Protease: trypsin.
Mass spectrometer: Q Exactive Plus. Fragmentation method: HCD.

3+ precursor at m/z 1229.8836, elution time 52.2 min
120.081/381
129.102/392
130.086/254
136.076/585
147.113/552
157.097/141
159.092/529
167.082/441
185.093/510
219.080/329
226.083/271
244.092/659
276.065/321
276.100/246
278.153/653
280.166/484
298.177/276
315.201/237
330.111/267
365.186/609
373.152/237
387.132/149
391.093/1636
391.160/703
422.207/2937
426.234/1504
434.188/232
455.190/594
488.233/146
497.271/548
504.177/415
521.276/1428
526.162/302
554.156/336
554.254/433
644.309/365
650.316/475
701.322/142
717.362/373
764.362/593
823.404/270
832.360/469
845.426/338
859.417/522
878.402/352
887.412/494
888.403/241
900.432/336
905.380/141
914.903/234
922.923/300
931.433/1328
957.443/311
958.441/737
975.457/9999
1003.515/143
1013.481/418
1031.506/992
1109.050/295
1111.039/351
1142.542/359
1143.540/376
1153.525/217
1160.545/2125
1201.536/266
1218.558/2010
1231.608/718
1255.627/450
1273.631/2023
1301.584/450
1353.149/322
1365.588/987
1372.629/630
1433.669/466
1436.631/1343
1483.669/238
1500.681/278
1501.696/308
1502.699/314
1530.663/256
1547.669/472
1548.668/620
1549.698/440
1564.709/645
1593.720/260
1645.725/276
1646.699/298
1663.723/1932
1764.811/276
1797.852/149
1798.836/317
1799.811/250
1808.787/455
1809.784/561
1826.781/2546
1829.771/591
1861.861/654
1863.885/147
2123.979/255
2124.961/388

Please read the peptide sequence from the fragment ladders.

The neutral mass calculated from the precursor m/z 1229.8836 and charge 3+ is 3686.629 Da.

y ions in order from the C-terminus, measured from water plus a proton (19.018):
y1 147.113: +128.095 = K
y2 278.153: +131.040 = M
y3 365.186: +87.033 = S
y4 422.207: +57.021 = G
y5 521.276: +99.069 = V
y6 650.316: +129.040 = E
y7 764.362: +114.046 = N
y8 878.402: +114.040 = N
y9 975.457: +97.055 = P
y11 1218.558: +243.101 = a gap that may be D + Q, or E + N, or G + W (this step gives no order)
y12 1365.588: +147.030 = M(+15.99)
y13 1436.631: +71.043 = A
y(n) 1764.811: +328.180 = a gap (residues unknown)
y(n) 1861.861: +97.050 = P
Gap between the last y ion and the whole peptide (MH+): 1825.78 = a gap (residues unknown)

Start at 1.007 (a proton) and follow the b series from the N-terminus:
b2 244.092: +243.085 = a gap that may be D + Q, or E + N, or G + W (this step gives no order)
b3 391.160: +147.068 = F
b(n) 717.362: +326.202 = a gap (residues unknown)
b(n) 845.426: +128.064 = Q
b(n) 1031.506: +186.080 = W
b(n) 1160.545: +129.039 = E
b(n) 1273.631: +113.086 = L/I
b(n) 1433.669: +160.038 = C(+57.02)
b(n) 1663.723: +230.054 = maybe D + D
b(n) 1826.781: +163.058 = Y

The steps fix [243.085]F[326.202]QWELC(+57.02)[230.054]YP[328.180]AM(+15.99)[243.101]PNNEVGSMK, where a mass stands for residues that they leave open. Each L may be isoleucine.

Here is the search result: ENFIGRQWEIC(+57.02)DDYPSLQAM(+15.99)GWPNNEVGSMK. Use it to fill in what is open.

Gap 243.085 -> EN (243.086)
Gap 326.202 -> IGR (326.207)
Gap 230.054 -> DD (230.054)
Gap 328.180 -> SLQ (328.175)
Gap 243.101 -> GW (243.101)
Whole peptide: calculated 3686.623 Da, measured 3686.629.

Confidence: 0.99
Ion assignments: 975.46: y9 | 422.21: y4 | 1826.78: b14 | 1160.55: b9 | 1273.63: b10 | 1218.56: y11 | 1663.72: b13 | 391.09: int C(+57.02)DD | 426.23: int PSLQ | 521.28: y5 | 1436.63: y13 | 931.43: y17 2+ | 1031.51: b8 | 1365.59: y12 | 958.44: y9-NH3 | 391.16: b3 | 244.09: b2 | 1861.86: y17 | 278.15: y2 | 1372.63: y13-CH4SO | 1548.67: y14-NH3 13C | 365.19: y3 | 455.19: int PNNE | 764.36: y7 | 136.08: immonium Y | 1809.78: b14-H2O 13C | 147.11: y1 | 497.27: int PSLQA | 159.09: immonium W | 185.09: int PS | 280.17: int PSL-H2O | 650.32: y6 | 1547.67: y14-NH3 | 832.36: b13 2+ | 1433.67: b11 | 1808.79: b14-H2O | 1255.63: b10-H2O | 167.08: int PS-H2O | 554.25: int PNNEV | 504.18: int IC(+57.02)DD | 129.10: y1-H2O | 120.08: immonium F | 1143.54: b9-H2O 13C | 717.36: b6 | 644.31: int PSLQAM(+15.99) | 1142.54: b9-H2O | 878.40: y8 | 845.43: b7 | 554.16: int C(+57.02)DDY | 219.08: int AM(+15.99) | 276.07: int C(+57.02)D | 1502.70: y14-CH4SO 13C2 | 957.44: y9-H2O | 1501.70: y14-CH4SO 13C | 922.92: y17-NH3 2+ | 1646.70: b13-NH3 | 1500.68: y14-CH4SO | 298.18: int PSL | 1645.73: b13-H2O | 1764.81: y16 | 226.08: b2-H2O | 1201.54: y11-NH3 | 1530.66: b12-H2O | 130.09: y1-NH3 | 276.10: int AM(+15.99)G | 373.15: b3-H2O | 1153.53: b19-NH3 2+ | 1797.85: y17-CH4SO | 488.23: y9 2+ | 1003.52: a8 | 157.10: int VG | 905.38: b14-NH3 2+